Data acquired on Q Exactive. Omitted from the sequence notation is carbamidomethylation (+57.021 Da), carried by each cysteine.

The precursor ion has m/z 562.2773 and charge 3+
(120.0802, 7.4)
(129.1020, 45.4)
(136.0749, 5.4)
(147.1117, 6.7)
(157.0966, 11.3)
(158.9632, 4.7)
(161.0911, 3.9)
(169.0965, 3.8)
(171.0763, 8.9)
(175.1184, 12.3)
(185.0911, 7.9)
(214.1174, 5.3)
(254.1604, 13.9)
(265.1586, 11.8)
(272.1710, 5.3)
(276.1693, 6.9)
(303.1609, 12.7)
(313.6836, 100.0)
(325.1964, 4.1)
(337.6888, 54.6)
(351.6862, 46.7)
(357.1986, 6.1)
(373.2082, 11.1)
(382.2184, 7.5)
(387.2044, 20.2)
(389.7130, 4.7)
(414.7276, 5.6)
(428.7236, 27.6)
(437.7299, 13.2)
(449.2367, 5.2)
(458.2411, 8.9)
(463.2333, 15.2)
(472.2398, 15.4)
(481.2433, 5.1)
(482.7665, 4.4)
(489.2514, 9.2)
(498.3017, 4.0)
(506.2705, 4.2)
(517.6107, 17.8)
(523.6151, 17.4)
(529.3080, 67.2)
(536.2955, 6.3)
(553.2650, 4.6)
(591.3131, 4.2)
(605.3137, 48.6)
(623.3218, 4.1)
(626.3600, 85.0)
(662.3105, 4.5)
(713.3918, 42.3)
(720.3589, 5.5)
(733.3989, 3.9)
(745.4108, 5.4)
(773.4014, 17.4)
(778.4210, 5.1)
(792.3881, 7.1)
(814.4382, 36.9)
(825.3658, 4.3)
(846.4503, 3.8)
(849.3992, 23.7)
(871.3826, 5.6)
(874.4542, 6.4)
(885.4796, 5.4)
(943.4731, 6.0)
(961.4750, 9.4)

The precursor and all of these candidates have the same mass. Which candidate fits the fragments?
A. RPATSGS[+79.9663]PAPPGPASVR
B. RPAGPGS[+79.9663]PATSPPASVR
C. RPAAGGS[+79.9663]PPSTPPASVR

Best fit: B
The b and y ions that match come to 5 for A, 14 for B and 9 for C.

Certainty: near certain
Marked peaks:
175.1184,y1
529.3080,y5
265.1586,y5++
626.3600,y6
313.6836,y6++
713.3918,y7
357.1986,y7++
814.4382,y8
885.4796,y9
254.1604,b2
325.1964,b3
382.2184,b4
536.2955,b6
871.3826,b9
482.7665,y10-H2O++
605.3137,b7-H3PO4
303.1609,b7-H3PO4++
351.6862,b8-H3PO4++
773.4014,b9-H3PO4
387.2044,b9-H3PO4++
874.4542,b10-H3PO4
437.7299,b10-H3PO4++
961.4750,b11-H3PO4
481.2433,b11-H3PO4++
157.0966,SP-CO internal
169.0965,PA internal
185.0911,SP internal